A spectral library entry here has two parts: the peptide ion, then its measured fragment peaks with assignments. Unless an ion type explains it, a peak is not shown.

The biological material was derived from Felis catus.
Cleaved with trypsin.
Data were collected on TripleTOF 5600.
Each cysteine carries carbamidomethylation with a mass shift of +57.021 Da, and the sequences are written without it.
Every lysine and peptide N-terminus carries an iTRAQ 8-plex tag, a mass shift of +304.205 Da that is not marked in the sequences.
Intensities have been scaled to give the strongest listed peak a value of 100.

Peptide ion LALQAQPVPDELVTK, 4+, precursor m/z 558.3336
305.213 36 whole tag
342.126 41 int. PDE
418.298 46 b1
451.310 100 y1
489.333 75 b2
552.362 44 y2
602.425 16 b3
651.427 13 y3
730.459 25 b4
929.566 20 b6
ID confidence: very high, 99%

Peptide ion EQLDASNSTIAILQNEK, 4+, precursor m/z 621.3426
229.119 13 int. LD
242.150 13 int. QL
434.255 92 b1
451.311 69 y1
562.312 100 b2
562.345 15 y2-H2O
580.351 16 y2
675.389 24 b3
694.404 36 y3
790.422 66 b4
805.433 18 y4-NH3
822.473 13 y4
861.474 20 b5
935.544 24 y5
ID confidence: very high, 99%